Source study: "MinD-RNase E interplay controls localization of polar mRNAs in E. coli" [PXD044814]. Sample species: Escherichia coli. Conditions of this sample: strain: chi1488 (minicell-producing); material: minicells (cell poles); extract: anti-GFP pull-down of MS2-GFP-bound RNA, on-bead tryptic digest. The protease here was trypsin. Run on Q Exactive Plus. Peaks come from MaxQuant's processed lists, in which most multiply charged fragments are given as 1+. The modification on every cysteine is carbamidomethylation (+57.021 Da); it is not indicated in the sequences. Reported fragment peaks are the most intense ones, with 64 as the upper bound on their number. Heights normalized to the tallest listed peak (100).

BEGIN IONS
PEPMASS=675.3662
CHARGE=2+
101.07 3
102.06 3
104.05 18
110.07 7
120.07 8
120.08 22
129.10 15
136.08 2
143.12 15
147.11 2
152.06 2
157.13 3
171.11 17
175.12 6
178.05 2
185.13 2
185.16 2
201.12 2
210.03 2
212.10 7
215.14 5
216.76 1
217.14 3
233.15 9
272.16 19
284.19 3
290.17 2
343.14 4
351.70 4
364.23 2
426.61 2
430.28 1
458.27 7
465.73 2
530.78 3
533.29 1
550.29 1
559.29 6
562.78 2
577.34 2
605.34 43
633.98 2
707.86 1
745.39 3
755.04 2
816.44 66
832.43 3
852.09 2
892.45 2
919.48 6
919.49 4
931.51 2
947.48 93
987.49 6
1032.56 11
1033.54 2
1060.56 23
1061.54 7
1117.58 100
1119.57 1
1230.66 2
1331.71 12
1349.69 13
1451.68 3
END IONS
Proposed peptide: RSTIFPNMIGLT
Est. probability: 99%
Chemical formula: C60H100N16O17S
Error: +0.4 ppm
Backbone bonds with an ion: 8 of 11
Source protein: Small ribosomal subunit protein uS19 (rpsS, P0A7U5)
Protein positions: 37-48
Precursor neutral mass: 1348.718 Da
Termini: one end was not made by the enzyme
Residues the ladder does not order: R1-I4
Labelled peaks: 102.06 -> y1-H2O; 104.05 -> imm. M; 120.07 -> y1; 120.08 -> imm. F; 143.12 -> internal IG-CO; 171.11 -> internal IG; 212.10 -> internal PN; 215.14 -> y2-H2O; 233.15 -> y2; 272.16 -> y3-H2O; 284.19 -> internal IGL; 290.17 -> y3; 343.14 -> internal PNM; 351.70 -> b6(2+); 458.27 -> b4; 465.73 -> b8-NH3(2+); 530.78 -> b9(2+); 550.29 -> b10-H2O(2+); 559.29 -> b10(2+); 577.34 -> a5; 605.34 -> b5; 745.39 -> y7; 816.44 -> b7; 892.45 -> y8; 919.48 -> a8; 947.48 -> b8; 1032.56 -> a9; 1060.56 -> b9; 1117.58 -> b10; 1230.66 -> b11